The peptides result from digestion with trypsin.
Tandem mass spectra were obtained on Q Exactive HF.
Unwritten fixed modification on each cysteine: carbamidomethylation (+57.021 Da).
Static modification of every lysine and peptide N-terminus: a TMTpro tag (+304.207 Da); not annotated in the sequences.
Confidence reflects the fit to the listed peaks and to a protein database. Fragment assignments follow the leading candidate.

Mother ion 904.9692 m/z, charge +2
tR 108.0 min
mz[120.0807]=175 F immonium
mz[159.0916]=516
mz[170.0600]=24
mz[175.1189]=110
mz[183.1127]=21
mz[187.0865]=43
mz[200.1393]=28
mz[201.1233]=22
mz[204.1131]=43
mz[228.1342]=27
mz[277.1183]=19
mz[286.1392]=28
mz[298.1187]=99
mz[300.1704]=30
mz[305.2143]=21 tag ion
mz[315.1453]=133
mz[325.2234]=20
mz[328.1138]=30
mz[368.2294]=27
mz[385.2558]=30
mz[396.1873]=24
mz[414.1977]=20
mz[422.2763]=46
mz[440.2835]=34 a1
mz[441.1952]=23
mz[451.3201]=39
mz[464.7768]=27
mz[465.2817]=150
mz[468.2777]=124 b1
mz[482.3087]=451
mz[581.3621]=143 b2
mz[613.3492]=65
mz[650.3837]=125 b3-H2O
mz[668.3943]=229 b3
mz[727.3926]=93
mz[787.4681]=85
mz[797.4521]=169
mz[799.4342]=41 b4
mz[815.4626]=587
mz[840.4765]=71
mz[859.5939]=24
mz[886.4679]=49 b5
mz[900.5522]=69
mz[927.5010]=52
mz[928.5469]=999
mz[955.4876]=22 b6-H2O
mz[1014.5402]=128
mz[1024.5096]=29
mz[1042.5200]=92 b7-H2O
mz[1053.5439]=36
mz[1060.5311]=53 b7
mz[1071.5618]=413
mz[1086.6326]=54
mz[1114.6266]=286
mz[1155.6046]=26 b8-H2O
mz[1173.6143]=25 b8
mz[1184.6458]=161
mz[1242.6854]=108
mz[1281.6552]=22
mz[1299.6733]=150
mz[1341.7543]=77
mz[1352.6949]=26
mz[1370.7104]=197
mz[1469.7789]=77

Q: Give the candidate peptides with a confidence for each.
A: YLSMSSSIIFEDI (confident)
Another precursor seems to contribute: YISFLWQVADLGSSLNMPPLR, charge 3, m/z 904.49; its peaks: y1 175.1189, y3 385.2558, y4 482.3087, y5 613.3492, y6 727.3926, b4 815.4626, y7 840.4765, b5 928.5469, y9 1014.5402, y10 1071.5618, b6 1114.6266, y11 1184.6458, b7 1242.6854, y12 1299.6733, b8 1341.7543, y13 1370.7104, y14 1469.7789